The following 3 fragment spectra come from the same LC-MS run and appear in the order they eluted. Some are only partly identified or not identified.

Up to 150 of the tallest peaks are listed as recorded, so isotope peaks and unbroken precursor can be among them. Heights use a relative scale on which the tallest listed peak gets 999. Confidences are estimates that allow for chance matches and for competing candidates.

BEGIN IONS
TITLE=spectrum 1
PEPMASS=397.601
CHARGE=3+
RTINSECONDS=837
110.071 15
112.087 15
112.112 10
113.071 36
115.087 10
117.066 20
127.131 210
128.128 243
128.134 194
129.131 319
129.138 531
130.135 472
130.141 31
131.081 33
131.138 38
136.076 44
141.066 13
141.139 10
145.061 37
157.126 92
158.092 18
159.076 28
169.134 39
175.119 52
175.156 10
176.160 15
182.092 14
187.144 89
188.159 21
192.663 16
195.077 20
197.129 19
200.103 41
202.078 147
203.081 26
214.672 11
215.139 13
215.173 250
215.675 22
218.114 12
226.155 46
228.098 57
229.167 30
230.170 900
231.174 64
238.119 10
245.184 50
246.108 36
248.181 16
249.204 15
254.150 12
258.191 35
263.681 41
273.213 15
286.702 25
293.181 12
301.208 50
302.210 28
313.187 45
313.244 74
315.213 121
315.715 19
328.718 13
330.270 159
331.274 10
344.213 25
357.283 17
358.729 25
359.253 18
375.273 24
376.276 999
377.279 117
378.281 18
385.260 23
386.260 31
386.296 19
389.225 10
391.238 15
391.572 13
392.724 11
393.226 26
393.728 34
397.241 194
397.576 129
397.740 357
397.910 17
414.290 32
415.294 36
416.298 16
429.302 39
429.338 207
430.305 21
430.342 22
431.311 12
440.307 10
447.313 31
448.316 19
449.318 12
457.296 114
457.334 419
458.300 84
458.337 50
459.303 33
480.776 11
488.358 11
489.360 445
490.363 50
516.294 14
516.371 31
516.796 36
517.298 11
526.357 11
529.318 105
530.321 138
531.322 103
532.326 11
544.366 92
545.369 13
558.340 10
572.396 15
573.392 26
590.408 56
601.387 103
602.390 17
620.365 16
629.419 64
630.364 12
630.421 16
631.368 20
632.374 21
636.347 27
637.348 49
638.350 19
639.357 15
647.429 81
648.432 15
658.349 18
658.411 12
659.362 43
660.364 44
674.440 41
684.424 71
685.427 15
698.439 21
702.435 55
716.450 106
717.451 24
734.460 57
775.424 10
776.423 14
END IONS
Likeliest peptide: K[+229.1629]VSGTLK[+229.1629]
Confidence: likely
Other possibilities: none
Peak annotations:
mz,ion
376.28,y1
230.17,tag ion
129.14,reporter ion
130.14,reporter ion
489.36,y2
457.33,b2
129.13,reporter ion
128.13,reporter ion
127.13,reporter ion
429.34,a2
128.13,reporter ion
330.27,a1
315.21,y4-H2O 2+
377.28,y1 iso1
716.45,y5-H2O
601.39,b4
544.37,b3
187.14,TL-CO internal
647.43,y4
684.42,b5-H2O
231.17,tag ion iso1
629.42,y4-H2O
228.10,SGT-H2O internal
734.46,y5
590.41,y3
702.44,b5
245.18,y2 2+
490.36,y2 iso1
458.34,b2 iso1
263.68,b3-H2O 2+
674.44,a5
131.14,reporter ion
145.06,SG internal
246.11,SGT internal
131.08,GT-CO internal
130.14,reporter ion
516.37,a3
159.08,GT internal
573.39,a4
286.70,y3-H2O 2+
358.73,y5-H2O 2+
717.45,y5-H2O iso1
430.34,a2 iso1
117.07,SG-CO internal
315.72,y4-H2O 2+ iso1
197.13,TL-H2O internal
378.28,y1 iso2
359.25,y1-NH3
602.39,b4 iso1
630.42,y4-H2O iso1
685.43,b5-H2O iso1
648.43,y4 iso1
572.40,y3-H2O
545.37,b3 iso1
141.07,GT-H2O internal
215.14,TL internal
526.36,b3-H2O
440.31,b2-NH3
331.27,a1 iso1

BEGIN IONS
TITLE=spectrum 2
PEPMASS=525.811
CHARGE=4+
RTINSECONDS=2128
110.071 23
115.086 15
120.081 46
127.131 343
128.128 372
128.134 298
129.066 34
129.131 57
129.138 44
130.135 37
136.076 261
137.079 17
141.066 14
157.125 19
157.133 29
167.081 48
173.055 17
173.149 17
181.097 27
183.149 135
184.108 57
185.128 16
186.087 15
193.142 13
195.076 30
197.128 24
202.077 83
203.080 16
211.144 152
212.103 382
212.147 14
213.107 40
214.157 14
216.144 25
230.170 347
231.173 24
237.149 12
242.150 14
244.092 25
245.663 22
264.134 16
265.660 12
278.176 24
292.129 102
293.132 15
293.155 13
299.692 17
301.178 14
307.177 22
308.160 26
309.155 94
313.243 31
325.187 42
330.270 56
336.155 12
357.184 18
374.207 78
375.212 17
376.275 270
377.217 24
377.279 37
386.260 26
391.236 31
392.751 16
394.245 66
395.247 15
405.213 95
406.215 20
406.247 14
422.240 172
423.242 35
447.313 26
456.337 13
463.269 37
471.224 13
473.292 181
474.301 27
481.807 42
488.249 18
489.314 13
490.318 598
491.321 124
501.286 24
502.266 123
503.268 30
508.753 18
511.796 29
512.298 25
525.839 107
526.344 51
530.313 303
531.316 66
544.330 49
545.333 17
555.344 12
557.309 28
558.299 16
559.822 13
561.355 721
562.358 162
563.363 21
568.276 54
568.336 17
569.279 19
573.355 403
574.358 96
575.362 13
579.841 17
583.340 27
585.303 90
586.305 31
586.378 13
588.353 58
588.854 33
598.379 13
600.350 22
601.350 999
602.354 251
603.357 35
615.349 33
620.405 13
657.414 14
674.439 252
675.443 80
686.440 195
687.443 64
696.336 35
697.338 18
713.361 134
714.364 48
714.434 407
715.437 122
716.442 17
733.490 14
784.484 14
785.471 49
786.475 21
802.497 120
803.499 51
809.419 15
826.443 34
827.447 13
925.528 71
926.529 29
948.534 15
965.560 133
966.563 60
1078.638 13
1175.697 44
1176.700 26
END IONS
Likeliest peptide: K[+229.1629]DGALPNPLYQIANK[+229.1629]
Confidence: very likely
Other possibilities: none
Peak annotations:
mz,ion
601.35,b4
561.36,y3
490.32,y2
714.43,b5
573.36,a4
212.10,PN internal
128.13,reporter ion
230.17,tag ion
127.13,reporter ion
530.31,b3
128.13,reporter ion
376.28,y1
136.08,imm Y
674.44,y4
602.35,b4 iso1
686.44,a5
473.29,b2
422.24,LPNP internal
562.36,y3 iso1
211.14,LP internal
183.15,LP-CO internal
713.36,PNPLYQ internal
965.56,y6
491.32,y2 iso1
502.27,PLYQ internal
715.44,b5 iso1
802.50,y5
292.13,YQ internal
574.36,a4 iso1
405.21,LYQ internal
309.16,PNP internal
585.30,PNPLY internal
675.44,y4 iso1
374.21,PLY internal
925.53,b7
531.32,b3 iso1
687.44,a5 iso1
966.56,y6 iso1
588.35,y8 2+
129.13,reporter ion
184.11,PN-CO internal
330.27,a1
803.50,y5 iso1
785.47,y5-NH3
544.33,y3-NH3
714.36,PNPLYQ internal iso1
129.14,reporter ion
1175.70,y8
325.19,LPN internal
213.11,PN internal iso1
377.28,y1 iso1
463.27,b7 2+
130.14,reporter ion
423.24,LPNP internal iso1
603.36,b4 iso2
129.07,GA internal
588.85,y8 2+ iso1
615.35,PLYQI internal
586.31,PNPLY internal iso1
503.27,PLYQ internal iso1
157.13,AL-CO internal
511.80,b8 2+
926.53,b7 iso1
583.34,b4-H2O
1176.70,y8 iso1
244.09,DGA internal
512.30,b8 2+ iso1
231.17,tag ion iso1
245.66,y2 2+
786.48,y5-NH3 iso1
563.36,y3 iso2
406.22,LYQ internal iso1
488.25,NPLY internal
579.84,y8-NH3 2+
716.44,b5 iso2
568.34,b9 2+
173.06,DG internal
545.33,y3-NH3 iso1
137.08,imm Y iso1
375.21,PLY internal iso1
264.13,YQ-CO internal
185.13,AL internal
948.53,y6-NH3
186.09,AN internal
293.13,YQ internal iso1
657.41,y4-NH3
242.15,QI internal
214.16,QI-CO internal
406.25,b6 2+
212.15,LP internal iso1
301.18,b4 2+
559.82,b9-NH3 2+
575.36,a4 iso2
1078.64,y7
265.66,b3 2+
237.15,b2 2+

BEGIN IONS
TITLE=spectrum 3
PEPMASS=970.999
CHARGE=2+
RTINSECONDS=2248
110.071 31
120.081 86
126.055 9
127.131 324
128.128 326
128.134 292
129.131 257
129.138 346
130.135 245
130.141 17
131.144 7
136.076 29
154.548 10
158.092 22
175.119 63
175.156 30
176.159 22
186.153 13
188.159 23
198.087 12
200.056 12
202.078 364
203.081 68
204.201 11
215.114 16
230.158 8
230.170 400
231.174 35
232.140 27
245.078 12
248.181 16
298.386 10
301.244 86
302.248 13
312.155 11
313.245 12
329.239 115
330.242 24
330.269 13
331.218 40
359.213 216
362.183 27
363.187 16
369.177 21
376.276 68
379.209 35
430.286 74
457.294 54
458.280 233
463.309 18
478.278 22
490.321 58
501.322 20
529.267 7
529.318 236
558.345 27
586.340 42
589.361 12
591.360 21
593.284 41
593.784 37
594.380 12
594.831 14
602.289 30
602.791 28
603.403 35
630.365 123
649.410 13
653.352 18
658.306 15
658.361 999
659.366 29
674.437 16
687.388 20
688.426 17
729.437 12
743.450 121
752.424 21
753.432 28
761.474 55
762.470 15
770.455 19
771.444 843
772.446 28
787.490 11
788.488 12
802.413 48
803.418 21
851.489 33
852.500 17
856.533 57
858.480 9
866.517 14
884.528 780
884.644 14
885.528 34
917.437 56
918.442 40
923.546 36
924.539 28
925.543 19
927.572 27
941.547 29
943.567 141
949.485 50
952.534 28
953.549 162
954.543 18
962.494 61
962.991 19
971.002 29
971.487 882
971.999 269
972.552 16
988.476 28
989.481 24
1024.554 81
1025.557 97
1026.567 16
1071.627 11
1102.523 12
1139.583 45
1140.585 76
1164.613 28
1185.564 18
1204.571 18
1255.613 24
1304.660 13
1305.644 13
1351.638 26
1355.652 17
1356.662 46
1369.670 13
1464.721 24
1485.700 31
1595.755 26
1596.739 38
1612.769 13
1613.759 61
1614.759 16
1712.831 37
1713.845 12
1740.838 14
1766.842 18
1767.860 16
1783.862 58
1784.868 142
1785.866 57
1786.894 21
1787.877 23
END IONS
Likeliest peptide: [+229.1629]-VQ[+0.9840]QTDDANTFLVFGR
Confidence: likely
Other possibilities: [+229.1629]-VQQ[+0.9840]TDDANTFLVFGR (long shot)
Peak annotations under the best match:
mz,ion
230.17,tag ion
129.14,reporter ion
128.13,reporter ion
127.13,reporter ion
128.13,reporter ion
129.13,reporter ion
130.14,reporter ion
458.28,b2
329.24,b1
1025.56,y9 iso1
301.24,a1
120.08,imm F
1024.55,y9
430.29,a2
175.12,y1
962.49,precursor-NH3 2+
917.44,b6
802.41,b5
1139.58,y10
586.34,b3
918.44,b6 iso1
379.21,y3
231.17,tag ion iso1
971.00,precursor 2+
988.48,b7
362.18,y3-NH3
232.14,y2
558.35,a3
330.24,b1 iso1
989.48,b7 iso1
478.28,y4
158.09,y1-NH3
803.42,b5 iso1
591.36,y5
687.39,b4
962.99,precursor-NH3 2+ iso1
1185.56,b9-H2O
1355.65,y12
130.14,reporter ion
1026.57,y9 iso2
215.11,y2-NH3
1612.77,y14
302.25,a1 iso1
1102.52,b8
131.14,reporter ion

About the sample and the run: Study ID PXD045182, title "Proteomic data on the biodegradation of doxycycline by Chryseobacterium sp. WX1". Organism(s): Chryseobacterium sp. P567. The sample: strain: WX1; material: cells; time: 24 h; medium: doxycycline degradation medium. Enzyme used for proteolysis: trypsin. Spectra from Orbitrap Exploris 480, fragmentation method HCD.